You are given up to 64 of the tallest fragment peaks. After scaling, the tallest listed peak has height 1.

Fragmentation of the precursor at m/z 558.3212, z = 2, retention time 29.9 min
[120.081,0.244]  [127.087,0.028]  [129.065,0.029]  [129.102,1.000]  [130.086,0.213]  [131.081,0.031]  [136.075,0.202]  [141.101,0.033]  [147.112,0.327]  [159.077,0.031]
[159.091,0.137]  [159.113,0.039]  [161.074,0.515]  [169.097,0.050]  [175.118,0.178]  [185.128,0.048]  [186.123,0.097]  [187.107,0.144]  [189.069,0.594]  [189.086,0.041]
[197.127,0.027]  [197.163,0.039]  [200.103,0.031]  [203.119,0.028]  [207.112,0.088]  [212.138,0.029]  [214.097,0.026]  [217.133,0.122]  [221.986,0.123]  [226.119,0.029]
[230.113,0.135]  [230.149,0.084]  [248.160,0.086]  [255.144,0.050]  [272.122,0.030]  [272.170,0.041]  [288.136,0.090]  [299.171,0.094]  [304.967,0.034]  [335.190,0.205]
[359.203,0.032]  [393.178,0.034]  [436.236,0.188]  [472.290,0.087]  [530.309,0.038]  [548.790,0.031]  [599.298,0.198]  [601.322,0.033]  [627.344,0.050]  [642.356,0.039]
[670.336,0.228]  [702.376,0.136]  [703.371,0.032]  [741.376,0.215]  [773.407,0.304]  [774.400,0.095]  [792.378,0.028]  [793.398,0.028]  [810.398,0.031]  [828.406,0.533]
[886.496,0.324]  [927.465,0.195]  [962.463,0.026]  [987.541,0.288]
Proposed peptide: KTLATELSPR
How sure: 99%
Mods: none
Matched intensity: 19%
Cleavages seen: 9 of 9
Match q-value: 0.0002
Species: Mus musculus
Precursor neutral mass: 1114.628 Da
Peak labels:
175.12 → y_1
212.14 → b_2-H2O
230.15 → b_2
255.14 → y_2-NH3
272.17 → y_2
359.20 → y_3
472.29 → y_4
601.32 → y_5
702.38 → y_6
773.41 → y_7
886.50 → y_8
987.54 → y_9

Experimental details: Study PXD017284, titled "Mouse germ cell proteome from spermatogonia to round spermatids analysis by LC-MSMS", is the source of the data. Organism of origin: Mus musculus. Sample details: material: male germ cells; fraction: fraction 3. Digest: trypsin. The measurements used Q Exactive HF as the mass spectrometer and HCD for fragmentation.